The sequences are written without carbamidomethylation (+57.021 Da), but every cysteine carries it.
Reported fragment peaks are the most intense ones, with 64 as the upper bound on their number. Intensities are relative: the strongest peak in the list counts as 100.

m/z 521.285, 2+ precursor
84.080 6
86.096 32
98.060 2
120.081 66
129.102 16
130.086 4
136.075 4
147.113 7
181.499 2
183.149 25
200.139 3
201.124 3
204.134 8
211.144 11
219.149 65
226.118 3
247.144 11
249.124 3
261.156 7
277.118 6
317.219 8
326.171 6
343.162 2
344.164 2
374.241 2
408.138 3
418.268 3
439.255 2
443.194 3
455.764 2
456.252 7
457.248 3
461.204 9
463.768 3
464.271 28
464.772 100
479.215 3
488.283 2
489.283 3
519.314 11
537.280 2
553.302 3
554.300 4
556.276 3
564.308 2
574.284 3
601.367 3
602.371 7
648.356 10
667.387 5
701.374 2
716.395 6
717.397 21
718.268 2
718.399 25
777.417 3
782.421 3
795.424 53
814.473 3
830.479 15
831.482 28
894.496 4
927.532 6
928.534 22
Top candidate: FVFETTIGK
Confidence in the match: 0.99
Modifications: none
Chemical formula: C50H76N10O14
Calculated mass: 1040.5542 Da
Matched intensity: 43%
Cleavages seen: 8 of 8
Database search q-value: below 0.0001
Protein match: Uncharacterized protein (KIW84_050406, A0A9D5AC14)
Location: 112-120
Peak assignments: immonium K-NH3 = 84.080, immonium L/I = 86.096, immonium F = 120.081, y1-H2O+ = 129.102, y1-NH3+ = 130.086, y1+ = 147.113, y4-NH3++ = 201.124, y2+ = 204.134, a2+ = 219.149, b2+ = 247.144, y3+ = 317.219, y4+ = 418.268, int(FETT) = 479.215, y5+ = 519.314, y6+ = 648.356, y7-H2O+ = 777.417, y7+ = 795.424, y8+ = 894.496
Apparently also in the isolation window: IPLDLNINK (2+, m/z 520.31): b2+ = 211.144, y2+ = 261.156, y3+ = 374.241, b4+ = 439.255, y4+ = 488.283, y5+ = 601.367, y6+ = 716.395

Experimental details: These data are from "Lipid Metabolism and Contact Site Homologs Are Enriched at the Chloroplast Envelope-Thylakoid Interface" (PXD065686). The sample was obtained from Lathyrus oleraceus. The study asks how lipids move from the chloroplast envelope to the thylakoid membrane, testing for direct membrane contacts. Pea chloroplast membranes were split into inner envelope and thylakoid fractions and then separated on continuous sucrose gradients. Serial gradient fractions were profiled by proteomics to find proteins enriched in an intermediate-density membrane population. Sample details: material: chloroplast membrane fraction; extract: sucrose gradient membrane fraction, in-gel tryptic digest. For digestion, trypsin was used. Acquisition instrument: Orbitrap Eclipse.